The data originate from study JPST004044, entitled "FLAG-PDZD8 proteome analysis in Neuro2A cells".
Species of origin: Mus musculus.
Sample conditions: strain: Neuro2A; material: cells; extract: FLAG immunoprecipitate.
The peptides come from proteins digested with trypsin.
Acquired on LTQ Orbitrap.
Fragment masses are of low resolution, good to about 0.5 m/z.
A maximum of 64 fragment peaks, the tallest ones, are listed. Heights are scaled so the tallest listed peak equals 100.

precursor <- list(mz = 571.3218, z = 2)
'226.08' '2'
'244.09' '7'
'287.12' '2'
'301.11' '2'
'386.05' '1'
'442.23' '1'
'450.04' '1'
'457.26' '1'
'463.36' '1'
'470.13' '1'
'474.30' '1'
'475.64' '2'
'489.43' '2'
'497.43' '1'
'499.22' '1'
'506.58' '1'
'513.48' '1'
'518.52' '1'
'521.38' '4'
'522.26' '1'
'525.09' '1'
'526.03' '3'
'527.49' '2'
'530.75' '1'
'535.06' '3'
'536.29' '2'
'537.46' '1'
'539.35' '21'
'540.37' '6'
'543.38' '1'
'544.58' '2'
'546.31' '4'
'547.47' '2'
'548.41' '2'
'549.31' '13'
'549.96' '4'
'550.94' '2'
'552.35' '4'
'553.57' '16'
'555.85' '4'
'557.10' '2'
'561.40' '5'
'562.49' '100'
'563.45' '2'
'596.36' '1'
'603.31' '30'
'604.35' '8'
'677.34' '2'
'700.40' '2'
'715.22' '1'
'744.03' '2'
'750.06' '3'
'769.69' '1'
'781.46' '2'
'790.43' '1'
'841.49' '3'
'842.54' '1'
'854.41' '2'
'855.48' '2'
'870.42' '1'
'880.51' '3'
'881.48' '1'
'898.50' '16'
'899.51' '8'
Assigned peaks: y2 (244.09), y5 (539.35), b4 (603.31), b7 (898.50), y2-H2O (226.08), y5-H2O (521.38), b7-H2O (880.51), precursor-H2O^2 (562.49), y5 iso1 (540.37), b4 iso1 (604.35), b7 iso1 (899.51)
Best candidate: (+57.02)-FRLEPPTPK
ID confidence: low
Measured neutral mass: 1140.629 Da